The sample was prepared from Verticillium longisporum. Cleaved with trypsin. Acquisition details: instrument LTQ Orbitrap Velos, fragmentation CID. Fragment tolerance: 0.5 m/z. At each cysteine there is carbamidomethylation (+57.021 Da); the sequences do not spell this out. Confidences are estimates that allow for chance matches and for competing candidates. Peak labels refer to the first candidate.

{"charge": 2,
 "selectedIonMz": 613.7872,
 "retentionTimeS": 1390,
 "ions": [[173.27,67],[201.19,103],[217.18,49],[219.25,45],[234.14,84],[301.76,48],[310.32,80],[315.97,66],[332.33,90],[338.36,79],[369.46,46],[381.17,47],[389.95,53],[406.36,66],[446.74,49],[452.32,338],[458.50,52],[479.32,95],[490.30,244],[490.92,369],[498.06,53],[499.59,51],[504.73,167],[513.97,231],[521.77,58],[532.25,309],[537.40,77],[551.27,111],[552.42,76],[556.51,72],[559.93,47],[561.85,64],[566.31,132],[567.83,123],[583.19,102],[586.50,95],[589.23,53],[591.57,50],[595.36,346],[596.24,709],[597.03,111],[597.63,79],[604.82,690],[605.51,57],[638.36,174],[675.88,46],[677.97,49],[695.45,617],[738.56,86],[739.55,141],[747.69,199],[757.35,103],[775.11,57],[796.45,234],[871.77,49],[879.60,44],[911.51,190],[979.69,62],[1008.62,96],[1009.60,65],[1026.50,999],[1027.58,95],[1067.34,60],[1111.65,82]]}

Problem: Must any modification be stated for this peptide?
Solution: None.

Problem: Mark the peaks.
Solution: 173.27 [a2], 201.19 [b2], 338.36 [y2], 452.32 [y3], 504.73 [y9-H2O++], 513.97 [y9++], 532.25 [b5], 551.27 [y4], 589.23 [b6], 604.82 [p-H2O++], 638.36 [y5], 695.45 [y6], 757.35 [b8-H2O], 796.45 [y7], 911.51 [y8], 1026.50 [y9], 1027.58 [y9 13C]

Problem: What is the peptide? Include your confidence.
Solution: SIDDTGSVNYR (confidence 0.99)

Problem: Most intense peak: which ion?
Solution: Peak at m/z 1026.50, assigned y9: the last 9 residues (DDTGSVNYR), charge 1+.

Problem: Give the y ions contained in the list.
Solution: y2, y3, y4, y5, y6, y7, y8 and y9.

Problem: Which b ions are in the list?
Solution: b2, b5 and b6.